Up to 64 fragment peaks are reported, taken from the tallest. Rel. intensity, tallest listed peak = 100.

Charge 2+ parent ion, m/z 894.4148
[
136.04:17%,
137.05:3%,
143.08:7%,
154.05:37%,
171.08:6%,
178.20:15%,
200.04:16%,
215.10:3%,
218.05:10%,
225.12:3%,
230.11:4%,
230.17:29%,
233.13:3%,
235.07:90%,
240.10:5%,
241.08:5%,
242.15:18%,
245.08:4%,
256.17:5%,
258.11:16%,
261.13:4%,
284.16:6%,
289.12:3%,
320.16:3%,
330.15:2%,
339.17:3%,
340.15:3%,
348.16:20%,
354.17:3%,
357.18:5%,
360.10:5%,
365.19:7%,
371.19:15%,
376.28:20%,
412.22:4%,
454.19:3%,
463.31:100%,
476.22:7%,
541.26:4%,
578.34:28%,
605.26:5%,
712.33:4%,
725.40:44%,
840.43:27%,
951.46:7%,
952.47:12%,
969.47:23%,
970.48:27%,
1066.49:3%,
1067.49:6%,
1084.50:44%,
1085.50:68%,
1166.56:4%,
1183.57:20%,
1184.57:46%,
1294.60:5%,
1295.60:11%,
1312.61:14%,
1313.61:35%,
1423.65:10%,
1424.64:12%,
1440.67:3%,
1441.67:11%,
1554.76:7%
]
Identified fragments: 376.28 -> y1+, 463.31 -> y2+, 578.34 -> y3+, 725.40 -> y4+, 840.43 -> y5+, 969.47 -> y6+, 1084.50 -> y7+, 1183.57 -> y8+, 1312.61 -> y9+, 1440.67 -> y10+, 235.07 -> b2+, 348.16 -> b3+, 476.22 -> b4+, 605.26 -> b5+, 951.46 -> y6-H2O+, 1066.49 -> y7-H2O+, 1294.60 -> y9-H2O+, 1423.65 -> y10-NH3+, 171.08 -> b2-CH4SO+, 284.16 -> b3-CH4SO+, 330.15 -> b3-H2O+, 412.22 -> b4-CH4SO+, 541.26 -> b5-CH4SO+, 320.16 -> a3+, 215.10 -> int. VD, 230.11 -> int. QE-CO, 233.13 -> int. M[Oxidation]I-CO, 240.10 -> int. QE-H2O, 242.15 -> int. IQ, 245.08 -> int. DE, 258.11 -> int. QE, 261.13 -> int. M[Oxidation]I, 339.17 -> int. QEV-H2O, 357.18 -> int. QEV, 360.10 -> int. DED, 371.19 -> int. IQE, 230.17 -> intact tag, 970.48 -> y6+ isotope, 1424.64 -> y10-NH3+ isotope
Best candidate: SM[Oxidation]IQEVDEDFDSK[TMT6plex], probability 0.99
Elemental formula: C72[13C]4H119N16[15N]O30S | Monoisotopic mass: 1786.8134 Da | Precursor mass error: +0.9 ppm | Intensity explained: 66% | Bond coverage: 11 of 12 | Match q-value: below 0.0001 | Organism: Mus musculus | Observed mass: 1786.815 Da | Residues the ladder does not order: S1-M2

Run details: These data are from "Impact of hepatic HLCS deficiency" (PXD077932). Origin (species): Mus musculus. Conditions of this sample: run type: fraction series; material: liver; genotype: Hlcs floxed; time: 24 h fasted; tmt mix: eGFP-injected control and iCre-injected Hlcs liver knockout; fraction: 21. Digestion enzyme: trypsin. MS2 spectra: HCD, acquired on Orbitrap Fusion Lumos.